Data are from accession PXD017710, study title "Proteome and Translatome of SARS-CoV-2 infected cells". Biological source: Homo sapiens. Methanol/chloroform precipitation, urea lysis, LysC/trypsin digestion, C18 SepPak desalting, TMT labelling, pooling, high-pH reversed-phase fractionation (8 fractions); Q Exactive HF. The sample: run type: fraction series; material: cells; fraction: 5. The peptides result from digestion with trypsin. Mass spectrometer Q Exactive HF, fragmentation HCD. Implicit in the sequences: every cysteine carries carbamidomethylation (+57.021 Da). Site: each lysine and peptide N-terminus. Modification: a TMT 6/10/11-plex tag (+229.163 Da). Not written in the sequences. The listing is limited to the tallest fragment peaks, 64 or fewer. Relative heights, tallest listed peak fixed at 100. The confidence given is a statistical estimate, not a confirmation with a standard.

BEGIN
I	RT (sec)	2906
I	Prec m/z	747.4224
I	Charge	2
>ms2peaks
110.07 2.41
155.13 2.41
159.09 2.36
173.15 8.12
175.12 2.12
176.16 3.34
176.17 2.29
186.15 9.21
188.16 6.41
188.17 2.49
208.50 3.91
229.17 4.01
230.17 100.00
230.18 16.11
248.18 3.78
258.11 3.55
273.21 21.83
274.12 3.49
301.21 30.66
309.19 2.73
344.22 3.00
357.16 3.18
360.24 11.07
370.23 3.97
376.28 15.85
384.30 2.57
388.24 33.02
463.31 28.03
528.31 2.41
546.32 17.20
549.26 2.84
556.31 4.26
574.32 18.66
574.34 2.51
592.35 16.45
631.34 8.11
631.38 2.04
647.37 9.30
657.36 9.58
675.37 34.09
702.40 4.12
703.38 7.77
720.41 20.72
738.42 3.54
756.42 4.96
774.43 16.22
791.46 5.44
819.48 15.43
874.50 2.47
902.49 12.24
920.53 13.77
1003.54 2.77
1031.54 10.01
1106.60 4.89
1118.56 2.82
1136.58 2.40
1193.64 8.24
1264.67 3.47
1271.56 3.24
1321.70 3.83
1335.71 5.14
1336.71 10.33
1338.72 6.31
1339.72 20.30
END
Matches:
  ASWTVQESK | near certain, 99%
Formula: C61[13C]8H110N14[15N]2O20
Intensity explained: 76%
Bonds covered: 8 of 8
From protein: E3 ubiquitin-protein ligase RNF213 (RNF213, Q63HN8)
Species: Homo sapiens
Observed mass: 1492.830 Da
Stretches of unproven order: none
Fragment annotation:
- imm. W, 159.09
- intact tag, 230.17
- int(QE), 258.11
- a1+, 273.21
- int(SW), 274.12
- b1+, 301.21
- a2+, 360.24
- b2-H2O+, 370.23
- y1+, 376.28
- b2+, 388.24
- y2+, 463.31
- a3+, 546.32
- b3-H2O+, 556.31
- b3+, 574.32
- y3-H2O+, 574.34
- y3+, 592.35
- a4+, 647.37
- b4-H2O+, 657.36
- b4+, 675.37
- y4-H2O+, 702.40
- y4-NH3+, 703.38
- y4+, 720.41
- p-H2O++, 738.42
- b5-H2O+, 756.42
- b5+, 774.43
- y5+, 819.48
- a6+, 874.50
- b6+, 902.49
- y6+, 920.53
- a7+, 1003.54
- b7+, 1031.54
- y7+, 1106.60
- b8+, 1118.56
- y8+, 1193.64